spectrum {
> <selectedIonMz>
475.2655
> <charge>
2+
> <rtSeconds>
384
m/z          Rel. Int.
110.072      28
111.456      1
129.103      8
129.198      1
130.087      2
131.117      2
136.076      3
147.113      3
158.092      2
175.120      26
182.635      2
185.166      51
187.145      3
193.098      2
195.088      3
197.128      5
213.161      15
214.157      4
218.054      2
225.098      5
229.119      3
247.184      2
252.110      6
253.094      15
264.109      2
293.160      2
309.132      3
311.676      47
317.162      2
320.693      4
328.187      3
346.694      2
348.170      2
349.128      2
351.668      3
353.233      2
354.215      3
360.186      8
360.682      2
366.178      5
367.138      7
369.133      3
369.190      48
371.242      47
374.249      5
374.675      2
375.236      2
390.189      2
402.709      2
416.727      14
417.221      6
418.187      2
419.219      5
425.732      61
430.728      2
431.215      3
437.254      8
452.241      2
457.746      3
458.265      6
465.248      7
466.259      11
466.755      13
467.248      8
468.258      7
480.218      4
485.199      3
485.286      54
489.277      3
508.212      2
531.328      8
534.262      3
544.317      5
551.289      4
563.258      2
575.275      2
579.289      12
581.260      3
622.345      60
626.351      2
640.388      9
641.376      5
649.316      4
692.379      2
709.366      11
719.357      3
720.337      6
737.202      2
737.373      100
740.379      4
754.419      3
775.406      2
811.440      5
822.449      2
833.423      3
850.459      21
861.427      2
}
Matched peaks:
- 175.120: y1
- 371.242: y3
- 485.286: y4
- 622.345: y5
- 311.676: y5++
- 737.373: y6
- 369.190: y6++
- 850.459: y7
- 425.732: y7++
- 213.161: b2
- 328.187: b3
- 465.248: b4
- 579.289: b5
- 775.406: b7
- 158.092: y1-NH3
- 353.233: y3-H2O
- 354.215: y3-NH3
- 468.258: y4-NH3
- 719.357: y6-H2O
- 360.186: y6-H2O++
- 833.423: y7-NH3
- 416.727: y7-H2O++
- 417.221: y7-NH3++
- 185.166: a2
- 437.254: a4
- 466.259: precursor-H2O++
- 466.755: precursor-NH3++
- 197.128: PV internal
- 225.098: DH-CO internal
- 229.119: LD internal
- 252.110: HN internal
- 253.094: DH internal
- 366.178: LDH internal
- 367.138: DHN internal
- 110.072: imm. H
Candidates:
* VLDHNPVR - very strong, 99%
Chemical formula: C41H68N14O12
Calculated mass: 948.5141 Da
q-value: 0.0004
Taxon: Acididesulfobacillus acetoxydans
Order taken from the database: P6-V7

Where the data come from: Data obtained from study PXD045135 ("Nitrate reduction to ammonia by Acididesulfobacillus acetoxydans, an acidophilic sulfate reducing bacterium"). The material is from Acididesulfobacillus acetoxydans. Sample conditions: strain: DSM 29876; material: cells; medium: anoxic basal medium with glycerol and yeast extract; time: mid-exponential phase; treatment: nitrate as electron acceptor (20 mM nitrate). Proteins were cut into peptides with trypsin. Recorded with HCD fragmentation (instrument: Orbitrap Exploris 480).